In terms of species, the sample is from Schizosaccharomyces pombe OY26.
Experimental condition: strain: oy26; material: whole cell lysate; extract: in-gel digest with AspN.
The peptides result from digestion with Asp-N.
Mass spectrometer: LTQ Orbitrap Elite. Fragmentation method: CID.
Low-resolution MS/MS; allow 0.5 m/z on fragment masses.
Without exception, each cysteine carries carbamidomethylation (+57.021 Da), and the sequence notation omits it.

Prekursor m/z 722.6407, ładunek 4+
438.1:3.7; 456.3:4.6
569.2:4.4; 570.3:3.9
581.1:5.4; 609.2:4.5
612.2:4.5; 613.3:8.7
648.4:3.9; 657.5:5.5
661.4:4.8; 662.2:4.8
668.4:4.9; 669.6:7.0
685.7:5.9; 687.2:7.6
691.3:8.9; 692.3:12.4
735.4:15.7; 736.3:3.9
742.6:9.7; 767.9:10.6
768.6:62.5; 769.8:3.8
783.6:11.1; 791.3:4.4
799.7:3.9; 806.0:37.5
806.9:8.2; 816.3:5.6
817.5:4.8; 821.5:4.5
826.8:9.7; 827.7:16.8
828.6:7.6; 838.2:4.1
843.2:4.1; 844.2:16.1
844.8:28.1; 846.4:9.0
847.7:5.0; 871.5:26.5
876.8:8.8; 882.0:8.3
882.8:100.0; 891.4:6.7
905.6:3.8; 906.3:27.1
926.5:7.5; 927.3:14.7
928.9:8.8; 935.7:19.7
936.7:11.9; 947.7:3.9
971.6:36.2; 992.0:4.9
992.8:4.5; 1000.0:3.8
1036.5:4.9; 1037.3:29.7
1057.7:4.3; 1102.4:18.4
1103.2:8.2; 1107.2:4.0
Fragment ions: 569.2 b6-NH3, 735.4 y21+++, 742.6 y14++, 768.6 y7, 769.8 y7 M+1, 806.0 y23+++, 816.3 b8, 827.7 y16++, 871.5 y17++, 935.7 y18++, 971.6 y19++, 1102.4 y21++
Plausible peptides:
- DGANDLVMMAESGLGIAFKAKPKVQLLA	0.99
Molecular formula: C128H215N33O38S2; Monoisotopic mass: 2886.5347 Da; Precursor mass error: -0.4 ppm; Cleavages seen: 9 of 27; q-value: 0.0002; From protein: Probable phosphoserine phosphatase (SPBC3H7.07c, O74382); Taxon: Schizosaccharomyces pombe; Precursor neutral mass: 2886.534 Da; Order not fixed by the main ion series: D1-D5, L6-V7, G13-L14, G15-K21, P22-A28